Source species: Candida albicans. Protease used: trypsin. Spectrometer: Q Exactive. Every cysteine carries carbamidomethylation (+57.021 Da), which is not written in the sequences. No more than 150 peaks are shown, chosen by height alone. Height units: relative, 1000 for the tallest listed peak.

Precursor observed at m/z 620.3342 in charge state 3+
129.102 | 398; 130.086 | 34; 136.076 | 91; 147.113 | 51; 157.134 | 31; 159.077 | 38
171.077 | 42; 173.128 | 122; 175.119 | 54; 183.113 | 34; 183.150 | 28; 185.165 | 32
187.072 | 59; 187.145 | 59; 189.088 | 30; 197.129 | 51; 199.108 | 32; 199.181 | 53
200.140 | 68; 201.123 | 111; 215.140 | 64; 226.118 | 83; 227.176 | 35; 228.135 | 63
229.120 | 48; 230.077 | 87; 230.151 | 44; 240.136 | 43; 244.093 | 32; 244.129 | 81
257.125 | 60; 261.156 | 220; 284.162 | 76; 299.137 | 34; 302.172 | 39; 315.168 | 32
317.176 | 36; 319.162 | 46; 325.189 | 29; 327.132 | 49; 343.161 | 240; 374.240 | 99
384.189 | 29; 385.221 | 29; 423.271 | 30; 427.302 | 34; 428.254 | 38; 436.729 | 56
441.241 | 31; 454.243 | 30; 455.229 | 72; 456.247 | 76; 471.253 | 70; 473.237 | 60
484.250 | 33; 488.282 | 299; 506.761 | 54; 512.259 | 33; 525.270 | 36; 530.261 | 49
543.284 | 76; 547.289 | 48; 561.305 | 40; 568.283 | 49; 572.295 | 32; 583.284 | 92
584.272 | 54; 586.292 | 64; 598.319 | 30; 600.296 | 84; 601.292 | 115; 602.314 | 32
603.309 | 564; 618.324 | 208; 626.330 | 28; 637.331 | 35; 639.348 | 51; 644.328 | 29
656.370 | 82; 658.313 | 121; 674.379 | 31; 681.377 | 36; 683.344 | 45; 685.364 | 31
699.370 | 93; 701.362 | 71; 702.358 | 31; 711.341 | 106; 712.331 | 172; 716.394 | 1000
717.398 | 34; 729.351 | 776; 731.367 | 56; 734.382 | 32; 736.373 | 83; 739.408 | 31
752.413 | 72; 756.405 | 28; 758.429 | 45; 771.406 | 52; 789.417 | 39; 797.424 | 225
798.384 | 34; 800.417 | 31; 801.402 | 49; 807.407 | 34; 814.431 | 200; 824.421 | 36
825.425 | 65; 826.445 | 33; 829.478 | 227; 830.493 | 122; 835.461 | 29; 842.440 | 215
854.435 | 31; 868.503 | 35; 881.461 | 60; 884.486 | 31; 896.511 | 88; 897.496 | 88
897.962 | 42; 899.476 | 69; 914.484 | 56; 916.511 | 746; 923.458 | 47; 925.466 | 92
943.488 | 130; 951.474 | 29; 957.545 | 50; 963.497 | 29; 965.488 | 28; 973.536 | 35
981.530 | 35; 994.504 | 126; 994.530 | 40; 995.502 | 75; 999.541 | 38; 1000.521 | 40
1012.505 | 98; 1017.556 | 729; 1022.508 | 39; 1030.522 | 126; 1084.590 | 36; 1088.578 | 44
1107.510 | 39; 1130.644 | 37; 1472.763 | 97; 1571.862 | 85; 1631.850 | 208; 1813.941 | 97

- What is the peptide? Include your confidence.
  AN(deam)GTKQQITSIIDNLNK (0.98)

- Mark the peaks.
  - y1-H2O+, 129.102
- y1-NH3+, 130.086
- y1+, 147.113
- a2+, 159.077
- internal TS-H2O, 171.077
- internal SI-CO, 173.128
- internal SI-H2O, 183.113
- b2+, 187.072
- internal IT-CO, 187.145
- internal TS, 189.088
- internal IT-H2O, 197.129
- internal II-CO, 199.181
- internal NL-CO, 200.140
- internal SI, 201.123
- internal IT, 215.140
- internal II, 227.176
- internal NL, 228.135
- internal ID, 229.120
- internal DN, 230.077
- internal TK, 230.151
- b3+, 244.093
- y2-NH3+, 244.129
- internal QQ, 257.125
- y2+, 261.156
- internal ITS-H2O, 284.162
- internal ITS, 302.172
- b4-H2O+, 327.132
- internal IDN, 343.161
- y3+, 374.240
- internal KQQ, 385.221
- b5-H2O+, 455.229
- internal IIDN, 456.247
- y4-NH3+, 471.253
- b5+, 473.237
- y4+, 488.282
- b10-H2O++, 506.761
- b6-H2O+, 583.284
- b6-NH3+, 584.272
- b6+, 601.292
- y5+, 603.309
- y12-NH3++, 685.364
- y6-NH3+, 699.370
- a7+, 701.362
- b7-H2O+, 711.341
- b7-NH3+, 712.331
- y6+, 716.394
- y6+ isotope, 717.398
- b7+, 729.351
- b14-H2O++, 734.382
- b8-H2O+, 824.421
- y7+, 829.478
- b8+, 842.440
- y8-NH3+, 899.476
- y8+, 916.511
- b9-H2O+, 925.466
- b9+, 943.488
- y9-H2O+, 999.541
- y9-NH3+, 1000.521
- b10-H2O+, 1012.505
- y9+, 1017.556
- b10+, 1030.522
- y10+, 1130.644

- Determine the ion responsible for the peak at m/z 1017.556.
  Assignment for m/z 1017.556: y9+, i.e. the last 9 residues (TSIIDNLNK), charge 1+.

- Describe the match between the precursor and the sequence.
  The calculated m/z equals 620.3338; accordingly, the error equals +0.6 ppm.